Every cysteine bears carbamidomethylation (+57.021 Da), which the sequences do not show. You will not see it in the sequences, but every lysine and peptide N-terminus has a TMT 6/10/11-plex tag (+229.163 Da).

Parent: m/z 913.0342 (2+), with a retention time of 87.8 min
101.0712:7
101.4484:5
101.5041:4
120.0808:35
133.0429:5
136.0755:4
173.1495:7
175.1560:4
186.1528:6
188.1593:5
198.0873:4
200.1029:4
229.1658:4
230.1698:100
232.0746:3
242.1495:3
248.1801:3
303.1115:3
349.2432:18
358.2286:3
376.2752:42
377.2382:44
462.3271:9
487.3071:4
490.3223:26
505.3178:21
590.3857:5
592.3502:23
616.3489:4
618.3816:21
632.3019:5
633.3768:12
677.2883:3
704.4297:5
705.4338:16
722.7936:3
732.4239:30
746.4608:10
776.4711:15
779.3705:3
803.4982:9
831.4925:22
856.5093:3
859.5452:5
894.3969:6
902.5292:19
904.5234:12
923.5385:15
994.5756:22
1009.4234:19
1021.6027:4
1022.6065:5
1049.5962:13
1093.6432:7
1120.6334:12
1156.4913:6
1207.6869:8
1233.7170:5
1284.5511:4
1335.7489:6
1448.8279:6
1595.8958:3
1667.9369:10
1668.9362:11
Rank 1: FLQNVAFALSEK, near certain
Mods: only the fixed ones | Formula: C80[13C]8H139N17[15N]2O22 | Calculated mass: 1824.0551 Da | Error: -0.7 ppm | Matched intensity: 77% | Bonds covered: 11 of 11 | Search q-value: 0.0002 | Protein: Hemoglobin subunit alpha-B (LOC109201896, A0A669EA63) | Protein positions: 130-141 | Observed mass: 1824.054 Da | Stretches of unproven order: none
What each peak is:
Q immonium 101.0712
F immonium 120.0808
cleaved tag 230.1698
internal LQ 242.1495
a_1+ 349.2432
y_1+ 376.2752
b_1+ 377.2382
a_2+ 462.3271
y_2-H2O+ 487.3071
b_2+ 490.3223
y_2+ 505.3178
a_3+ 590.3857
y_3+ 592.3502
b_3+ 618.3816
a_4+ 704.4297
y_4+ 705.4338
b_4+ 732.4239
y_5+ 776.4711
a_5+ 803.4982
b_5+ 831.4925
b_6+ 902.5292
p-NH3++ 904.5234
y_6+ 923.5385
y_7+ 994.5756
a_7+ 1021.6027
a_7+ M+1 1022.6065
b_7+ 1049.5962
y_8+ 1093.6432
b_8+ 1120.6334
y_9+ 1207.6869
b_9+ 1233.7170
y_10+ 1335.7489
y_11+ 1448.8279

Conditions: This one is from Oreochromis niloticus niloticus. Nile tilapia were infected with a virulent Streptococcus agalactiae strain (HN016) or its attenuated passage-derived strain (YM001), alongside uninfected controls, to study how the pathogen causes acute meningitis. Host tissues were analysed by TMT-labelled quantitative proteomics with high-pH peptide fractionation. Tissue lysis in urea/SDS, reduction, alkylation, trypsin digestion, TMT labelling, pooling, high-pH reversed-phase fractionation, then nanoLC C18 with Q Exactive MS/MS (m/z 350-1300). Sample details: fraction: 10. For digestion, trypsin was used. Spectra were acquired by HCD fragmentation; the instrument was Q Exactive.